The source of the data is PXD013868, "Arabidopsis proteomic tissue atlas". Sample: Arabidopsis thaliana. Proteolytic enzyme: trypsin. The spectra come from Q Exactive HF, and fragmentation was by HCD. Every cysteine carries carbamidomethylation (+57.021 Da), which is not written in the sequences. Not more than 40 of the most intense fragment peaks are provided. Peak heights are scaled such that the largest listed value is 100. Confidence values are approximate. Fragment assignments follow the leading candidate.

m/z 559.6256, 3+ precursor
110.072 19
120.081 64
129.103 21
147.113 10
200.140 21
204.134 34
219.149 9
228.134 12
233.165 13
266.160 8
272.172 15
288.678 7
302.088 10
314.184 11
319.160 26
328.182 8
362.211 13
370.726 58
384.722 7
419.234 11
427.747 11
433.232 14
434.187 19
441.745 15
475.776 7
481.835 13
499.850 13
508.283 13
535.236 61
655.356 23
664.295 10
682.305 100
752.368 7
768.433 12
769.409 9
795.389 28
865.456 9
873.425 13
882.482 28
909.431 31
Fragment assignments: y_1 147.11, y_2 204.13, y_3 319.16, y_4 434.19, y_5 535.24, y_6 682.31, y_7 795.39, y_8 909.43, b_2 266.16, b_4 508.28, b_5 655.36, b_5++ 328.18, b_6 768.43, b_6++ 384.72, b_7 882.48, b_7++ 441.75, y_1-H2O 129.10, y_6-H2O 664.30, b_7-NH3 865.46, b_7-NH3++ 433.23, int. IN-CO 200.14, int. IN 228.13, imm H 110.07, imm F 120.08
Peptide: HKLEFINIFTDDGK (0.99)
PTMs: none
Mass error: -1.2 ppm
Matched intensity: 73%
Cleavages seen: 11 of 13
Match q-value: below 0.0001
Measured neutral mass: 1675.855 Da
Stretches of unproven order: H1-K2, L3-E4